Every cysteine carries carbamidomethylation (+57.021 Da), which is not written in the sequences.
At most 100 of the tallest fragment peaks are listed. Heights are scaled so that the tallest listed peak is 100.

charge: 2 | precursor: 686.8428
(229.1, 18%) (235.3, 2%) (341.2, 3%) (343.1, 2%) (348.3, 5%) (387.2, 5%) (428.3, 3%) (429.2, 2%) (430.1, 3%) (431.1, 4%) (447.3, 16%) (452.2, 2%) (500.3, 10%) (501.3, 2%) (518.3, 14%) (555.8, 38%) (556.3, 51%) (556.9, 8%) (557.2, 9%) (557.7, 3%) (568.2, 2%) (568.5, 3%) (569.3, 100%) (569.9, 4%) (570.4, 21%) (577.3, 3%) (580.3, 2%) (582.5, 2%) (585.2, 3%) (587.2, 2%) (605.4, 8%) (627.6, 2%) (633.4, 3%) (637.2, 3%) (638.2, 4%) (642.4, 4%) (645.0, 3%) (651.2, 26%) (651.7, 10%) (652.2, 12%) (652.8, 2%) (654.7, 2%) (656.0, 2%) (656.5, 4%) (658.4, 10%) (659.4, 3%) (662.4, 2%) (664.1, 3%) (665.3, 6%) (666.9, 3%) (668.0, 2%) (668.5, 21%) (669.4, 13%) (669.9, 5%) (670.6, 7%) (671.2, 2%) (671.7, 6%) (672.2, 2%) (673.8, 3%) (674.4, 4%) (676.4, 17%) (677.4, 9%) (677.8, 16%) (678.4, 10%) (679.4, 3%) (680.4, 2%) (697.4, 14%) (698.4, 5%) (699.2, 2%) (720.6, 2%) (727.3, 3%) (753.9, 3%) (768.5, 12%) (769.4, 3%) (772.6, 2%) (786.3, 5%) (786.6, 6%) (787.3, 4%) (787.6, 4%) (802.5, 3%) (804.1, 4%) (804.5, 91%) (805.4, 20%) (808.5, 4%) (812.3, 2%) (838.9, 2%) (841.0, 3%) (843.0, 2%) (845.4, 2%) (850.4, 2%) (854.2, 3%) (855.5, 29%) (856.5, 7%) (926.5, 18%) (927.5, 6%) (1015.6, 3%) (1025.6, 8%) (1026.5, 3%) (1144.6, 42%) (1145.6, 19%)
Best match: M(+15.99)SIVASAQPGGEPL (near certain)
Modifications: oxidation on M1; Theoretical neutral mass: 1371.6704 Da; Precursor error: +0.5 ppm; Explained intensity: 56%; Backbone bonds with an ion: 8 of 13; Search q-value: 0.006; Species: Homo sapiens; Neutral mass: 1371.671 Da; Termini: one end was not made by the enzyme; Order not fixed by the main ion series: M1-I3, P9-G11, P13-L14
Ion assignments: 229.1 (y2), 348.3 (b3), 447.3 (b4), 500.3 (b5-H2O), 518.3 (b5), 569.3 (y6), 577.3 (a6), 587.2 (b6-H2O), 605.4 (b6), 658.4 (b7-H2O), 659.4 (b7-H2O isotope), 676.4 (b7), 677.4 (b7 isotope), 677.8 (p-H2O++), 697.4 (y7), 698.4 (y7 isotope), 768.5 (y8), 769.4 (y8 isotope), 804.5 (b8), 805.4 (b8 isotope), 855.5 (y9), 856.5 (y9 isotope), 926.5 (y10), 927.5 (y10 isotope), 1015.6 (b11), 1025.6 (y11), 1026.5 (y11 isotope), 1144.6 (b12), 1145.6 (b12 isotope)

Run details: Organism: Homo sapiens. Experimental condition: material: DGCR8 protein gel band; genotype: coilin knockdown; extract: in-gel tryptic digest. Proteins were proteolysed with trypsin. Instrument used: Orbitrap Fusion. Fragmentation used: CID. Fragment m/z values are accurate only to about 0.5.